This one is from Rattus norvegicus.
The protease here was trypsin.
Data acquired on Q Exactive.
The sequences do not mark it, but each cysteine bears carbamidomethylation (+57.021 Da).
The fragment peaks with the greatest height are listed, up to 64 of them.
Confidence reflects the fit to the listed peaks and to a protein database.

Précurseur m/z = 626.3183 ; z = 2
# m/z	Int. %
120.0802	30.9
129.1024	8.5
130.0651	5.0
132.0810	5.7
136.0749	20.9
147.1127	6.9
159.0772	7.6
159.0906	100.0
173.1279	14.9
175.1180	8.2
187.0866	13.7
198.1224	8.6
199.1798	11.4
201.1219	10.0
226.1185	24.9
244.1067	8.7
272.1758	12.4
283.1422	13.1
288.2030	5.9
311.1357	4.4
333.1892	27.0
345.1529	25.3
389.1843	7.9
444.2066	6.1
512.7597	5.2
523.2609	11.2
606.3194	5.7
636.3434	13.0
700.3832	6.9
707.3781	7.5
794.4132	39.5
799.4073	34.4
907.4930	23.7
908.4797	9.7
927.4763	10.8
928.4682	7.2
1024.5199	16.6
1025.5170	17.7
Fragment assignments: y1-H2O = 129.10, y1 = 147.11, b2 = 159.08, imm. W = 159.09, IS-CO internal = 173.13, IS internal = 201.12, GW internal = 244.11, y2 = 333.19, b3 = 345.15, y5 = 606.32, y6 = 707.38, y7 = 794.41, y8 = 907.49
Likeliest peptide: TGWISTSSVWK
Confidence: 99%
Error: -6.0 ppm
Cleavages seen: 7 of 10
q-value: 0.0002
Protein match: Isoleucine--tRNA ligase, mitochondrial (Iars2, A0A0G2K261)
Protein positions: 861-871
Organism: Rattus norvegicus
Observed mass: 1250.622 Da